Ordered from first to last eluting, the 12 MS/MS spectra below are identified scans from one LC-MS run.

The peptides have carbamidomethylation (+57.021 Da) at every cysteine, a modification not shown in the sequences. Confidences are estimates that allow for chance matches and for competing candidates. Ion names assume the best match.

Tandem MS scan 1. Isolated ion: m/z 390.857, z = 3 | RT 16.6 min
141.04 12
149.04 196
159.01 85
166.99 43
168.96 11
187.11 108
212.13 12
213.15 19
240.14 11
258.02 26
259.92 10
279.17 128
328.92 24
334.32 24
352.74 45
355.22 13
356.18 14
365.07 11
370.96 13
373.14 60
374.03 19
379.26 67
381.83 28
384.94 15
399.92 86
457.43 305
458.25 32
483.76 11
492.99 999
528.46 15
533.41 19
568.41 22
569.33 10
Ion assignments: y5^2+ (334.32); y6^2+ (399.92); y7^2+ (457.43); y8^2+ (492.99); y8^3+ (328.92); y9^3+ (352.74); b2 (187.11); b3 (258.02); b4 (373.14); a2 (159.01); b4 isotope (374.03)
Proposed peptide: DAADMQHARR
Assignment confidence: high, 99%
Modifications: none
Calculated monoisotopic mass: 1169.5360 Da
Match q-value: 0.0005

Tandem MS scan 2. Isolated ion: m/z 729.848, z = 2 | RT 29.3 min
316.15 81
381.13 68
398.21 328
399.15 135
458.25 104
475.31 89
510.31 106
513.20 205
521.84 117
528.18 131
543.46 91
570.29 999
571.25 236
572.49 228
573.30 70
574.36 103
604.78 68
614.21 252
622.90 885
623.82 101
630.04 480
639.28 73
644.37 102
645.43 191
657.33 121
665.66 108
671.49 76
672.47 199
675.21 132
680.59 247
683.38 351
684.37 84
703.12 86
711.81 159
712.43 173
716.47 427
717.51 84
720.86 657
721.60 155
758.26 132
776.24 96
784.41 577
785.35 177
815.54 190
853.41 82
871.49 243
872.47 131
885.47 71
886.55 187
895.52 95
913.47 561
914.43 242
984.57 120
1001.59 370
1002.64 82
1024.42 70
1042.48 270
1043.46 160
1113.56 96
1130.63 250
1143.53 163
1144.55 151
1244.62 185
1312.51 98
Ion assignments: y4 (398.21); y5 (513.20); y6 (570.29); y7 (683.38); y8 (784.41); y9 (913.47); y10 (1042.48); y10^2+ (521.84); y11 (1143.53); y12 (1244.62); y12^2+ (622.90); y13^2+ (672.47); b3 (316.15); b6 (675.21); b7 (776.24); b13 (1312.51); y4-NH3 (381.13); y10-H2O (1024.42); b5-H2O (528.18); b6-H2O (657.33); b7-H2O (758.26); b8-H2O (871.49); prec-H2O^2+ (720.86); y6 isotope (571.25); y7 isotope (684.37); y8 isotope (785.35); b8-H2O isotope (872.47); y9 isotope (914.43)
Proposed peptide: DVTTEETIGDGGHK
Assignment confidence: high, 99%
Modifications: none
Calculated monoisotopic mass: 1457.6634 Da
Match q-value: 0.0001

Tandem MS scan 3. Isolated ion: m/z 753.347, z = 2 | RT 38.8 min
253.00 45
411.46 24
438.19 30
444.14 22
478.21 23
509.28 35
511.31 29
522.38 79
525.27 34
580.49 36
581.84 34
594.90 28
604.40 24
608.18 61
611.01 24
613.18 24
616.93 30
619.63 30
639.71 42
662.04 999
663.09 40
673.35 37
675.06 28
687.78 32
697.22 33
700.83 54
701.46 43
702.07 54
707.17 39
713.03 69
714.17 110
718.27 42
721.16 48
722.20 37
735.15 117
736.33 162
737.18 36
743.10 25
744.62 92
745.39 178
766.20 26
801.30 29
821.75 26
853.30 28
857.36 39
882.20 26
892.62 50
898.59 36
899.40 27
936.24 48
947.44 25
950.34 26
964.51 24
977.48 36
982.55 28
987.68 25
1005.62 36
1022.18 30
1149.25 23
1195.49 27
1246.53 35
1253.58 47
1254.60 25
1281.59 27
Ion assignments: y4 (522.38); y11 (1253.58); b2 (253.00); b4 (438.19); b5 (509.28); b6 (608.18); b11 (1246.53); prec-H2O^2+ (744.62); y11 isotope (1254.60)
Proposed peptide: HDGQAVTCDDFIK
Assignment confidence: fairly high, 90%
Modifications: only the fixed ones
Calculated monoisotopic mass: 1504.6616 Da
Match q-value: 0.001

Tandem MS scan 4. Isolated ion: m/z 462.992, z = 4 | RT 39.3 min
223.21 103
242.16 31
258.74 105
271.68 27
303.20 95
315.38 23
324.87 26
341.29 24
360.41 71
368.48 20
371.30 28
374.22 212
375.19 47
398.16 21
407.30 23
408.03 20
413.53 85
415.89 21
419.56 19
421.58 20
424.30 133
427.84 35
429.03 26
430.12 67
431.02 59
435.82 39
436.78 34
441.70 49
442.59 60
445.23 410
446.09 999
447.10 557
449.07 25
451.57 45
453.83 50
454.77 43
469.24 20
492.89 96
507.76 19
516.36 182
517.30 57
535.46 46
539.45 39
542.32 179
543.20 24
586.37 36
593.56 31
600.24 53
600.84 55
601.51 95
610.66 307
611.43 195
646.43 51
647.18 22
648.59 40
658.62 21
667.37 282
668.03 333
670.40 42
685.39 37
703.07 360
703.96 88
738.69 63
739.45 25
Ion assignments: y2 (303.20); y3 (374.22); y4 (445.23); y4^2+ (223.21); y5 (516.36); y5^2+ (258.74); b11^2+ (610.66); b12^2+ (667.37); b13^2+ (703.07); b14^3+ (492.89); y3 isotope (375.19); y5 isotope (517.30)
Proposed peptide: ADEAYRKADEALAAAQR
Assignment confidence: fairly high, 90%
Modifications: none
Calculated monoisotopic mass: 1847.9126 Da
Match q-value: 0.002

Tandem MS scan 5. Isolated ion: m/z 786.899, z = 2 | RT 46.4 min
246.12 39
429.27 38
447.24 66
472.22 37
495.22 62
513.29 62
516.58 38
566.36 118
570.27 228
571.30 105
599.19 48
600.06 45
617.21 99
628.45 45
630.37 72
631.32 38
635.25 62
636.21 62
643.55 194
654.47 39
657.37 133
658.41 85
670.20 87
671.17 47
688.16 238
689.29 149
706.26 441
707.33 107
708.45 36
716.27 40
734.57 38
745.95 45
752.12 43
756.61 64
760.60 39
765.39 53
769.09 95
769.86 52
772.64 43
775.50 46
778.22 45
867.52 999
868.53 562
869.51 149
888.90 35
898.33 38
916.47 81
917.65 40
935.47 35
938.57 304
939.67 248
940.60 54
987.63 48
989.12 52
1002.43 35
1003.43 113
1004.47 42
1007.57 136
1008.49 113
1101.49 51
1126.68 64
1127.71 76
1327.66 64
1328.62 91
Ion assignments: y2 (246.12); y5 (513.29); y6 (570.27); y7 (657.37); y9 (867.52); y10 (938.57); y12 (1126.68); y13^2+ (628.45); b4 (447.24); b6 (635.25); b7 (706.26); b9 (916.47); b10 (1003.43); b14 (1327.66); y5-H2O (495.22); b4-H2O (429.27); b6-H2O (617.21); b7-H2O (688.16); b9-H2O (898.33); y6 isotope (571.30); b7 isotope (707.33); y9 isotope (868.53); b9 isotope (917.65); b10 isotope (1004.47)
Proposed peptide: TSEEGMAPLSGPAVAR
Assignment confidence: high, 99%
Modifications: none
Calculated monoisotopic mass: 1571.7614 Da
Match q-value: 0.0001

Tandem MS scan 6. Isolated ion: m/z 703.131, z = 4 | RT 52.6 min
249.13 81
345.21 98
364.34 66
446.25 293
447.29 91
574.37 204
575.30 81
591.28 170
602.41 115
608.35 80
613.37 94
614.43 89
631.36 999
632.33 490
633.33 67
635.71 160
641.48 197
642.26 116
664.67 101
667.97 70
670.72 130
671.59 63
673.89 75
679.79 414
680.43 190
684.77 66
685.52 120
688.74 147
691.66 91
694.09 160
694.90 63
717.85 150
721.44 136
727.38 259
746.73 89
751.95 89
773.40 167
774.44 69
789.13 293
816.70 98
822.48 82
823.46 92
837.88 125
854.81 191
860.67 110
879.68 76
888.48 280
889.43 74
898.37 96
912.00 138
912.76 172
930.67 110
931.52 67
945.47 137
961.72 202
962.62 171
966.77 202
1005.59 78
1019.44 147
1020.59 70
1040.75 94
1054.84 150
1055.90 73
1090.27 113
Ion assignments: y3 (345.21); y4 (446.25); y5 (574.37); y6 (631.36); y8 (773.40); y9 (888.48); b2 (249.13); b15^2+ (912.00); b16^2+ (961.72); b17^3+ (679.79); b18^2+ (1054.84); b19^2+ (1090.27); y6-H2O (613.37); y4 isotope (447.29); y5 isotope (575.30); y6 isotope (632.33); y8 isotope (774.44); y9 isotope (889.43)
Proposed peptide: TFTAKPETVKRDWYVVDAAGQTLGR
Assignment confidence: fairly high, 90%
Modifications: none
Calculated monoisotopic mass: 2808.4559 Da
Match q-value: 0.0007

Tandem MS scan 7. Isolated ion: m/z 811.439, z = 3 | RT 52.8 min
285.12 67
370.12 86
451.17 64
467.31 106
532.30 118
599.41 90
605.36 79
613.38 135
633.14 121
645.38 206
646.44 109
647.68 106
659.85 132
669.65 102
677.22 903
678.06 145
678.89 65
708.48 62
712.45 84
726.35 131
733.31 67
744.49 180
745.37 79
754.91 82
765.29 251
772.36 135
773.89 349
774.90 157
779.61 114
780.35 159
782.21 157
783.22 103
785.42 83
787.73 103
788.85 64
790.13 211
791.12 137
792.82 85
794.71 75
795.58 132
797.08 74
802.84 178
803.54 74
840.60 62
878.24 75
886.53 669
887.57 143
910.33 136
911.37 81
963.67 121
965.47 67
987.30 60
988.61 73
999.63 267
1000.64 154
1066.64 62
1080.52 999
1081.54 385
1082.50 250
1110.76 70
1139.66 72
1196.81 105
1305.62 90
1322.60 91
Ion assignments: y4 (532.30); y5 (645.38); y6 (744.49); y8 (886.53); y9 (999.63); y16^2+ (910.33); b8 (965.47); b9 (1080.52); b11 (1305.62); b13^2+ (773.89); y10-NH3 (1110.76); b12-H2O^2+ (708.48); y12^2+ or b18^3+ (677.22); y5 isotope (646.44); y6 isotope (745.37); y8 isotope (887.57); y9 isotope (1000.64); b9 isotope (1081.54)
Proposed peptide: RIPCSTYSDPQKLAAVIQQTR
Assignment confidence: high, 99%
Modifications: only the fixed ones
Calculated monoisotopic mass: 2431.2642 Da
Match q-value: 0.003

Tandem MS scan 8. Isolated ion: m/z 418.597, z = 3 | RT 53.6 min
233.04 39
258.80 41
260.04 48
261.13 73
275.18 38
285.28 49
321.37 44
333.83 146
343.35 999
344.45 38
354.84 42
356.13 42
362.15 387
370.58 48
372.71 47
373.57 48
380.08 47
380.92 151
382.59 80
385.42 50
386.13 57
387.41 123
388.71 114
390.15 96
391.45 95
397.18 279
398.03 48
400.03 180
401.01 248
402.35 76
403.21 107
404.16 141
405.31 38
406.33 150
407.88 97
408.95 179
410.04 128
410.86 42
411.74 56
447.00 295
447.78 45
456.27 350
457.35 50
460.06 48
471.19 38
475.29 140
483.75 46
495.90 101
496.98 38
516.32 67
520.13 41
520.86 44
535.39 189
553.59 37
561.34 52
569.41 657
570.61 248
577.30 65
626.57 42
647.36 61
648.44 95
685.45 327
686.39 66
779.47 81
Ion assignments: y4 (362.15); y5 (475.29); y7 (685.45); y7^2+ (343.35); y8^2+ (400.03); b4 (456.27); b5 (569.41); b6^2+ (333.83); b7 (779.47); b7^2+ (390.15); b8^2+ (447.00); b6-H2O (648.44); y7 isotope (686.39)
Proposed peptide: RIDALPLLGTGK
Assignment confidence: high, 99%
Modifications: none
Calculated monoisotopic mass: 1252.7503 Da
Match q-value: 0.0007

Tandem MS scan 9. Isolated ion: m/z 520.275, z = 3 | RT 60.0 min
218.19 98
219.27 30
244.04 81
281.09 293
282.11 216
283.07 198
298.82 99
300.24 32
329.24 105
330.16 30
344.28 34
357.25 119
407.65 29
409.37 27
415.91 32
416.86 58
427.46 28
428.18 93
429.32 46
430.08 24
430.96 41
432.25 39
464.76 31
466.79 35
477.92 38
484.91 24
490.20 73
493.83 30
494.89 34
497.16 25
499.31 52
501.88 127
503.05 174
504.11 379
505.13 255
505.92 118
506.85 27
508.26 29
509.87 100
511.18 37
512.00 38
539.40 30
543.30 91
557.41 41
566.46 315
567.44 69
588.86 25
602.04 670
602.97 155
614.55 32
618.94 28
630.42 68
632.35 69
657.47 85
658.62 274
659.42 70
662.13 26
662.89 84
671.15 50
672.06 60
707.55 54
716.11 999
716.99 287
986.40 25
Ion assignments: y2 (218.19); y4 (432.25); y8^2+ (501.88); y9^2+ (566.46); y10^2+ (602.04); y11^2+ (658.62); y12^2+ (716.11); b3 (244.04); b4 (357.25); b5 (428.18)
Proposed peptide: GADLAEWERVVDAK
Assignment confidence: high, 99%
Modifications: none
Calculated monoisotopic mass: 1557.7787 Da
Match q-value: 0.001

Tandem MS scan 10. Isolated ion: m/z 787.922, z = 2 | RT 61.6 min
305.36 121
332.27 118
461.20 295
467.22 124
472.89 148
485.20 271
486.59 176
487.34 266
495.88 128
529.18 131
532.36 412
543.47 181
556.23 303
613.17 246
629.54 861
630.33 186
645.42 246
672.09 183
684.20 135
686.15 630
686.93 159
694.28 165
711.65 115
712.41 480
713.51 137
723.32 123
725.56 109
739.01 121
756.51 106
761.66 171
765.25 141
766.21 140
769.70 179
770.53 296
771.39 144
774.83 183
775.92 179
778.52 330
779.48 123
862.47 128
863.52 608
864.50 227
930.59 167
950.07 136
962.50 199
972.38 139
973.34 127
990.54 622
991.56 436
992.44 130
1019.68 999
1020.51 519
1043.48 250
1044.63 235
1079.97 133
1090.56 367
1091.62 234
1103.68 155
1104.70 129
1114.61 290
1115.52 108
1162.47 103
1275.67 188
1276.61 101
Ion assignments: y3 (332.27); y4 (461.20); y5 (532.36); y6 (645.42); y8 (863.52); y9 (962.50); y10 (1019.68); y11 (1090.56); b6 (485.20); b7 (556.23); b8 (613.17); b9 (712.41); b11 (930.59); b12 (1043.48); b13 (1114.61); b6-H2O (467.22); b9-H2O (694.28); prec-H2O^2+ (778.52); b9 isotope (713.51); y8 isotope (864.50); y10 isotope (1020.51); y11 isotope (1091.62); b13 isotope (1115.52)
Proposed peptide: AEAAAAAGVAFLAENAK
Assignment confidence: high, 99%
Modifications: none
Calculated monoisotopic mass: 1573.8100 Da
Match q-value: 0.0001

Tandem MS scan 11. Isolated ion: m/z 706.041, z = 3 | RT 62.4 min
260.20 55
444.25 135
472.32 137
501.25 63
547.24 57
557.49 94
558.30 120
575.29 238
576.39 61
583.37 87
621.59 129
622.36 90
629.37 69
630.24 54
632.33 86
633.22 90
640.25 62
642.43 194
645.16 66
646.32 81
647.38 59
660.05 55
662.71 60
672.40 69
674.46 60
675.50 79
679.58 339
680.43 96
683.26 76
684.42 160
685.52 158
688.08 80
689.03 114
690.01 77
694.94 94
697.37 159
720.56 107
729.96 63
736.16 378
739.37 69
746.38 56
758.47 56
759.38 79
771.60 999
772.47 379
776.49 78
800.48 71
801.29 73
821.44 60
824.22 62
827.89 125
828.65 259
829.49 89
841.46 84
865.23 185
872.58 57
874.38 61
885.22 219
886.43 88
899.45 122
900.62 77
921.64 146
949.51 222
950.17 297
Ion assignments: y4 (444.25); y5 (557.49); y6 (720.56); y7 (821.44); y13^2+ (679.58); y14^2+ (736.16); y15^2+ (771.60); y17^2+ (885.22); y18^2+ (949.51); b5 (575.29); b6 (646.32); b7 (759.38); b8 (874.38); b17^2+ (872.58); b5-NH3 (558.30); b6-NH3 (629.37); y16^2+ or b16-H2O^2+ (827.89); b5 isotope (576.39)
Proposed peptide: AFENIAIDGGGHLTYLAPTR
Assignment confidence: high, 99%
Modifications: none
Calculated monoisotopic mass: 2115.0749 Da
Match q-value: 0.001

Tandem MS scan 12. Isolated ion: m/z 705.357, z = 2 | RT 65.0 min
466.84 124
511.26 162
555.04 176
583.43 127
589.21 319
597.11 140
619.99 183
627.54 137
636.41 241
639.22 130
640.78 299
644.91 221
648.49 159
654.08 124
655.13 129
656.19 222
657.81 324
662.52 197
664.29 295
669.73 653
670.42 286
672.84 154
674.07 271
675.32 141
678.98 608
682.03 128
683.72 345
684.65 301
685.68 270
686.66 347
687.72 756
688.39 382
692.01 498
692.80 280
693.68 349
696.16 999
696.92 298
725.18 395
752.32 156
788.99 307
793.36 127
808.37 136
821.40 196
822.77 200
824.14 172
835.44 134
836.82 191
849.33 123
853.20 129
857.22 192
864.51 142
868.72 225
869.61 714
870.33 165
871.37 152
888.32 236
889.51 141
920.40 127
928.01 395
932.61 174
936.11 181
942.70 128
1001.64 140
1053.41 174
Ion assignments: y5 (589.21); y6 (752.32); y9 (1053.41); b7 (821.40); b5-H2O (511.26); prec-H2O^2+ (696.16)
Proposed peptide: GWLTAEYGM[Oxidation]LPR
Assignment confidence: fairly high, 90%
Modifications: oxidation on M9
Calculated monoisotopic mass: 1408.6809 Da
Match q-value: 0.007

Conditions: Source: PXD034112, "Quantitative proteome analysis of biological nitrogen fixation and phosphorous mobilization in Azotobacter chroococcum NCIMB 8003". Cells washed in phosphate buffer, sonicated, proteins precipitated with 2D Clean-Up kit, resuspended in urea buffer; label-free LC-MS/MS on Orbitrap Fusion. Cleavage enzyme: trypsin. Data were collected with CID fragmentation on Orbitrap Fusion. Fragments were measured at unit resolution, so match them within 0.5 m/z.